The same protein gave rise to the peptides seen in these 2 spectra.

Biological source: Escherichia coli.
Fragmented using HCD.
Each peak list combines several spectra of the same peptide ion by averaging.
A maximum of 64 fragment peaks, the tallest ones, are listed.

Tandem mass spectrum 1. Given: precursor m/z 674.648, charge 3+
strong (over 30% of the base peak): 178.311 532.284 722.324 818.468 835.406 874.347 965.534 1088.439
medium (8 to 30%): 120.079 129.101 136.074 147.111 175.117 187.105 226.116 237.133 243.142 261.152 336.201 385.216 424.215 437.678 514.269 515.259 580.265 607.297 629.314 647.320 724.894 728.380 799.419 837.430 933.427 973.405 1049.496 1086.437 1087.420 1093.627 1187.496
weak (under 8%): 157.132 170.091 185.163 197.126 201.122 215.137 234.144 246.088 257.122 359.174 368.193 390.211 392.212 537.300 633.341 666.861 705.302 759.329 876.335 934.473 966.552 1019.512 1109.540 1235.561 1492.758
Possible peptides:
1. VHVDEY(ox)DVDVIDSQSASK (firm)
Identified fragments: 722.324 -> y(7) | 835.406 -> y(8) | 1088.439 -> b(9) | 874.347 -> b(7) | 607.297 -> y(6) | 580.265 -> b(5) | 129.101 -> y(1)-H2O | 226.116 -> b(4)^2+ | 1049.496 -> y(10) | 147.111 -> y(1) | 437.678 -> b(7)^2+ | 237.133 -> b(2) | 136.074 -> imm. Y | 336.201 -> b(3) | 934.473 -> y(9) | 234.144 -> y(2) | 759.329 -> b(6) | 705.302 -> y(7)-NH3 | 392.212 -> y(4)

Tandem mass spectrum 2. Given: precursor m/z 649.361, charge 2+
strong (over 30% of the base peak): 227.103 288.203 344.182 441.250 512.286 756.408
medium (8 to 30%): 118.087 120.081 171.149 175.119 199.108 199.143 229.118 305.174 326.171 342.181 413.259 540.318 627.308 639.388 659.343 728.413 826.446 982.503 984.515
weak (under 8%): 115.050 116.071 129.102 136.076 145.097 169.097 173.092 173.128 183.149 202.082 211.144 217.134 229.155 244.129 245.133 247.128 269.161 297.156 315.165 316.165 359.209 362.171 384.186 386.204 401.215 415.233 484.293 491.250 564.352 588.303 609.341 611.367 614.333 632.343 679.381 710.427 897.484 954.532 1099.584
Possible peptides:
1. A(me3)SLSAFDYLIR (firm)
Identified fragments: 288.203 -> y(2) | 984.515 -> y(8) | 120.081 -> imm. F | 175.119 -> y(1) | 826.446 -> y(6) | 897.484 -> y(7) | 564.352 -> y(4) | 136.076 -> imm. Y | 679.381 -> y(5) | 173.128 -> a(2)

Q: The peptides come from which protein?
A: Alkyl hydroperoxide reductase subunit F (ahpF, P35340).

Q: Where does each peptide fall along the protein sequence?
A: VHVDEYDVDVIDSQSASK (275-292), ASLSAFDYLIR (507-517).

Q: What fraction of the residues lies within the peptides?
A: 6% (29 of 521 residues).